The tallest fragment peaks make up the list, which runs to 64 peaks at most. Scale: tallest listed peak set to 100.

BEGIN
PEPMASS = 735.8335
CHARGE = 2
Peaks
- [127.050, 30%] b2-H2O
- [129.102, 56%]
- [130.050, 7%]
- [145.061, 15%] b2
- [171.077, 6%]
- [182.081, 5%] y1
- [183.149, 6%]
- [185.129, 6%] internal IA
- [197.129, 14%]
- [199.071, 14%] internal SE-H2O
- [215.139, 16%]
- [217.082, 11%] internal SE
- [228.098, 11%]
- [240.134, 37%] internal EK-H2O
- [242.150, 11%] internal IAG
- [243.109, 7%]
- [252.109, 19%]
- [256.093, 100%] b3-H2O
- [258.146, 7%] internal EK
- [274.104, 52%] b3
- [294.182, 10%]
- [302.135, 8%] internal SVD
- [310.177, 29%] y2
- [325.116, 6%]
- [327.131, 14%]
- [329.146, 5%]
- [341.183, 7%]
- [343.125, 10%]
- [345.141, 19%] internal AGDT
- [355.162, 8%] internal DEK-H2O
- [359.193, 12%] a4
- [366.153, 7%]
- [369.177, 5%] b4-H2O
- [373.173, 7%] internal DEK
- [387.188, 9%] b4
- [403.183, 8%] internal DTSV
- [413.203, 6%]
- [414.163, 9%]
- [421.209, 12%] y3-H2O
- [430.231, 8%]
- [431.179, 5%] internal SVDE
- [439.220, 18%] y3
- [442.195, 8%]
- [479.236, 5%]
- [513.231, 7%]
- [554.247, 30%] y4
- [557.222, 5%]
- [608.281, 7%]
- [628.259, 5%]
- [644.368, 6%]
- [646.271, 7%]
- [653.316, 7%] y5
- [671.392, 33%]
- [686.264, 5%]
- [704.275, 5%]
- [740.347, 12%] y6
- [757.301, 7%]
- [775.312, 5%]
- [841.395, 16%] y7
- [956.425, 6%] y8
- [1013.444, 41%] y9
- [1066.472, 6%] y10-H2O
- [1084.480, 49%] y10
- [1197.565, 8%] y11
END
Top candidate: GSEIAGDTSVDEKY (0.99)
Mods: none
Formula: C61H95N15O27
Calculated monoisotopic mass: 1469.6522 Da
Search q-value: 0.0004
Termini: one end was not made by the enzyme
Residues the ladder does not order: G1-S2

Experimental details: Taxonomy: Caenorhabditis elegans. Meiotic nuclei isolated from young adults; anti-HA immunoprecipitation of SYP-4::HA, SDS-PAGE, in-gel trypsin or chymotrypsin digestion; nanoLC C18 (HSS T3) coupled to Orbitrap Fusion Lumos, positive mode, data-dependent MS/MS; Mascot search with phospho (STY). Protease for the digest: chymotrypsin.